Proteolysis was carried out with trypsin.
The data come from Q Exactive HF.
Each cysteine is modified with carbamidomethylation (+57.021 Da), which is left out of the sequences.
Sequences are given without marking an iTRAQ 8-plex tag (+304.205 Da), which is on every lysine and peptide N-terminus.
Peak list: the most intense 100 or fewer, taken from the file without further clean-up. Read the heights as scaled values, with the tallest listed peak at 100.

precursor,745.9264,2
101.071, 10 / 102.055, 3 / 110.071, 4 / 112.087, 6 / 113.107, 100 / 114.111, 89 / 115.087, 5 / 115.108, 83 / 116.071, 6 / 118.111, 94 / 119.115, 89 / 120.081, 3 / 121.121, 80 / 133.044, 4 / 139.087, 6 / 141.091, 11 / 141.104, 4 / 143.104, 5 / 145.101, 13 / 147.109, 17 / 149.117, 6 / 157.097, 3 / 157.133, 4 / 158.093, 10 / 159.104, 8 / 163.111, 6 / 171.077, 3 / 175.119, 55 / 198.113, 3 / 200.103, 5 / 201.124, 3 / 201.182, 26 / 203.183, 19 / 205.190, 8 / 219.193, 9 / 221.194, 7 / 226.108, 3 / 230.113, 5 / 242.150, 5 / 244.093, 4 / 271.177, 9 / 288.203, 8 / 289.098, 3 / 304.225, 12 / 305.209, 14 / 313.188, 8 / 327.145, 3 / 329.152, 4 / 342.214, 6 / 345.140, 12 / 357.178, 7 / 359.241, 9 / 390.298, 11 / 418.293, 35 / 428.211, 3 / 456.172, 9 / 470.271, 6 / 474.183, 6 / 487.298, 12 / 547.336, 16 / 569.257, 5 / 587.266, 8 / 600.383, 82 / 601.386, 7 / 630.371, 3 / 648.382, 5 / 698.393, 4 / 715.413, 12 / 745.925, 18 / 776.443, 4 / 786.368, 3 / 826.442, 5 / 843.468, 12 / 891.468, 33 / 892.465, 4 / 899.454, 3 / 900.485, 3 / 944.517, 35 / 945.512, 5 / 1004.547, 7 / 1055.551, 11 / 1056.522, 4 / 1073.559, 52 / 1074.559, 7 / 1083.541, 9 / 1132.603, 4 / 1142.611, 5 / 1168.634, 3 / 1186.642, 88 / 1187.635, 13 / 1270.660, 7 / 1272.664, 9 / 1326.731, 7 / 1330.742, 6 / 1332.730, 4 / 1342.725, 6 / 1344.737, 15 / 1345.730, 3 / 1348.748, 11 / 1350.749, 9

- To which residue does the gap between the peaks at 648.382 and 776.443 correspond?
  Gap of 128.061 observed, consistent with residue mass 128.059 for glutamine (Q).

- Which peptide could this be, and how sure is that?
  1. IETQDIQALR	very high

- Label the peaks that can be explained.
  reporter (113.11), reporter (118.11), reporter (119.12), reporter (114.11), b8-17 (1186.64), reporter (115.11), y5 (600.38), reporter (121.12), y1 (175.12), y9 (1073.56), b1 (418.29), y8 (944.52), b5 (891.47), precursor^2 (745.93), b2 (547.34), b8-17 iso1 (1187.64), y6 (715.41), y7 (843.47), internal TQD (345.14), y4 (487.30), a1 (390.30), y9-18 (1055.55), y1-17 (158.09), immonium Q (101.07), y2-17 (271.18), y3 (359.24), internal IQA (313.19), y2 (288.20), b6 (1004.55), y9 iso1 (1074.56), internal QDI (357.18), y5 iso1 (601.39), y4-17 (470.27), y3-17 (342.21), immonium R-17 (112.09), internal ETQD (474.18), y7-17 (826.44), internal TQ (230.11), internal IQ (242.15), internal QA (200.10), y8 iso1 (945.51), b3 (648.38), b4 (776.44), b7 (1132.60), internal QD (244.09), y6-17 (698.39), y9-17 (1056.52), b5 iso1 (892.47), internal DIQA (428.21), immonium E (102.06), b3-18 (630.37)

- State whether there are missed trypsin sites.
  Missed cleavages: none.

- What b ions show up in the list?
  b1, b2, b3, b4, b5, b6 and b7.